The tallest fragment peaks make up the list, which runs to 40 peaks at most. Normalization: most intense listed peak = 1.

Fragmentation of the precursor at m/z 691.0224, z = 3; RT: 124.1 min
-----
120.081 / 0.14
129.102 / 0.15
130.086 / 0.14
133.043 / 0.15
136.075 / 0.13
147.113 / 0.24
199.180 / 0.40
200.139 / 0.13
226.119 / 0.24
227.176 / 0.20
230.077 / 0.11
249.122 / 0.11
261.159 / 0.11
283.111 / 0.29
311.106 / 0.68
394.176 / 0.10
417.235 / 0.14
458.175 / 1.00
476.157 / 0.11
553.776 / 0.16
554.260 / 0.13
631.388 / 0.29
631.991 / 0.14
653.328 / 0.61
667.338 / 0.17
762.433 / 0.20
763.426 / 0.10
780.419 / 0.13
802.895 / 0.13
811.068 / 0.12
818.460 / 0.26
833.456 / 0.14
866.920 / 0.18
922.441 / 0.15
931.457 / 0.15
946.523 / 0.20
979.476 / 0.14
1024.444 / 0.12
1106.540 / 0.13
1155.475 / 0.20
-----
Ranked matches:
1. IPQQAELVDEDAMSQIRK: 99%
Modified residues: none
Elemental formula: C87H147N25O31S
Calculated mass: 2070.0416 Da
Precursor error: +1.8 ppm
Species: Homo sapiens
Measured neutral mass: 2070.045 Da
Order taken from the database: P2-Q3, A5-E6, V8-D11, S14-R17
Labelled peaks: [(147.113, "y1+"), (631.388, "y5+"), (762.433, "y6+"), (833.456, "y7+"), (417.235, "y7++"), (802.895, "y14++"), (866.920, "y15++"), (979.476, "y17++"), (667.338, "b6+"), (780.419, "b7+"), (129.102, "y1-H2O+"), (130.086, "y1-NH3+"), (200.139, "y3-NH3++"), (931.457, "y8-NH3+"), (922.441, "y16-NH3++"), (1106.540, "b10-NH3+")]

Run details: The sample material stems from Homo sapiens. Recorded for this sample: material: colorectal tissue, microdissected cells (FFPE); clinical group: adenoma. Proteolysis was carried out with trypsin. Dissociation method: HCD.